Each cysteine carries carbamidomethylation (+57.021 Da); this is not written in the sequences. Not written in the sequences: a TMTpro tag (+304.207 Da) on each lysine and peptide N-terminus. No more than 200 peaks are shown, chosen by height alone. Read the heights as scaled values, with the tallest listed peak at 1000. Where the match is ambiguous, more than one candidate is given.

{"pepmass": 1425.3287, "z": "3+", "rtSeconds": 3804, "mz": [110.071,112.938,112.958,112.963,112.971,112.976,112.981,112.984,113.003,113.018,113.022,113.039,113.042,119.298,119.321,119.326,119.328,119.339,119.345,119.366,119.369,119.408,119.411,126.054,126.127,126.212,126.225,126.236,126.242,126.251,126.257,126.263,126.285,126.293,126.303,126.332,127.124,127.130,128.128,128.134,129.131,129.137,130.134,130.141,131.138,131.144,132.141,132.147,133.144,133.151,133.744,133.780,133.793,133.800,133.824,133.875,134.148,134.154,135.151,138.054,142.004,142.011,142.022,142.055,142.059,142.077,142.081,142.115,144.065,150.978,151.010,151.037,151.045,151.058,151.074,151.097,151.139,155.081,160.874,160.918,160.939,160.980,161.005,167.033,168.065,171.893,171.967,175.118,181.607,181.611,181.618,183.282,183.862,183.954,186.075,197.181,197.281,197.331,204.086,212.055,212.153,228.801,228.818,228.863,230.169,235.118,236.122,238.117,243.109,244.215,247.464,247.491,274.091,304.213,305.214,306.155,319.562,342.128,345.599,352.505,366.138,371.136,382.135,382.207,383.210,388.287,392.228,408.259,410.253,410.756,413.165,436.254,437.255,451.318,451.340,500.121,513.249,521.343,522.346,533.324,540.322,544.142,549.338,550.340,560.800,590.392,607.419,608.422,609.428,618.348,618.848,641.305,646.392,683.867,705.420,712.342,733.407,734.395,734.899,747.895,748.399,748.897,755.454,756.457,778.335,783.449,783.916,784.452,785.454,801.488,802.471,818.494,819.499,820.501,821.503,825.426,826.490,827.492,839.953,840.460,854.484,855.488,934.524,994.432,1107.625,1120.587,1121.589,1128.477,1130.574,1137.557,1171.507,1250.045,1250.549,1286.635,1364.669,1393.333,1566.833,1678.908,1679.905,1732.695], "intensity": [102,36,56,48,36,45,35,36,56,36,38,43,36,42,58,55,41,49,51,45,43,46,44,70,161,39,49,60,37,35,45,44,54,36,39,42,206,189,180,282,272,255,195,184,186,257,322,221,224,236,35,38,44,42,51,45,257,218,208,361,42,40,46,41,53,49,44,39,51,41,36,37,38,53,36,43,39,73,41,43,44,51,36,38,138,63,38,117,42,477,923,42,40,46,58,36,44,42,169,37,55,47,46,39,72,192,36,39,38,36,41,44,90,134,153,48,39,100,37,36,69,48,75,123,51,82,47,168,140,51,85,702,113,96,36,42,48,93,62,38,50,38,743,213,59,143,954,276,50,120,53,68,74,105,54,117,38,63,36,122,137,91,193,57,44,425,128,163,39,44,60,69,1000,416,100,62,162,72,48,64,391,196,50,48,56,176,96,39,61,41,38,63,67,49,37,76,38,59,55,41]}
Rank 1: MLPHAPGVQMQAIPEDAVHEDS[+79.9663]GDEDGEDPDKR
Certainty: 90%
Intensity explained: 65% | Bonds covered: 16 of 32 | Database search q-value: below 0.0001 | Protein's organism: Homo sapiens | Order not shown by the fragments: P6-V8, A12-I13, P14-D24, E25-D26, G27-E28, P30-D31
Fragment annotation: 175.118 -> y1 | 607.419 -> y2 | 304.213 -> y2^2 | 819.499 -> y4 | 410.253 -> y4^2 | 934.524 -> y5 | 1120.587 -> y7 | 560.800 -> y7^2 | 1364.669 -> y9 | 436.254 -> b1 | 549.338 -> b2 | 646.392 -> b3 | 783.449 -> b4 | 392.228 -> b4^2 | 854.484 -> b5 | 1107.625 -> b8 | 618.348 -> b9^2 | 683.867 -> b10^2 | 747.895 -> b11^2 | 1678.908 -> b13 | 839.953 -> b13^2 | 590.392 -> y2-NH3 | 705.420 -> y3-NH3 | 801.488 -> y4-H2O | 802.471 -> y4-NH3 | 408.259 -> a1 | 521.343 -> a2 | 755.454 -> a4 | 826.490 -> a5 | 155.081 -> int PG | 235.118 -> int PH | 306.155 -> int PHA | 342.128 -> int PED | 382.135 -> int HED | 382.207 -> int PGVQ | 413.165 -> int PEDA | 513.249 -> int PGVQM | 641.305 -> int PGVQMQ | 110.071 -> imm(H) | 305.214 -> whole tag | 126.127 -> reporter ion | 127.124 -> reporter ion | 127.130 -> reporter ion | 128.128 -> reporter ion | 128.134 -> reporter ion | 129.131 -> reporter ion | 129.137 -> reporter ion | 130.134 -> reporter ion | 130.141 -> reporter ion | 131.138 -> reporter ion | 131.144 -> reporter ion | 132.141 -> reporter ion | 132.147 -> reporter ion | 133.144 -> reporter ion | 133.151 -> reporter ion | 134.148 -> reporter ion | 134.154 -> reporter ion | 135.151 -> reporter ion | 236.122 -> int PH 13C | 383.210 -> int PGVQ 13C | 410.756 -> y4^2 13C | 437.255 -> b1 13C | 522.346 -> a2 13C | 550.340 -> b2 13C | 608.422 -> y2 13C | 609.428 -> y2 13C2 | 618.848 -> b9^2 13C | 748.399 -> b11^2 13C | 748.897 -> b11^2 13C2 | 756.457 -> a4 13C | 784.452 -> b4 13C | 785.454 -> b4 13C2 | 820.501 -> y4 13C | 821.503 -> y4 13C2 | 827.492 -> a5 13C | 840.460 -> b13^2 13C | 855.488 -> b5 13C | 1121.589 -> y7 13C | 1679.905 -> b13 13C

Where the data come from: organism=Homo sapiens. The sample was digested using trypsin. Acquisition: HCD on Orbitrap Eclipse.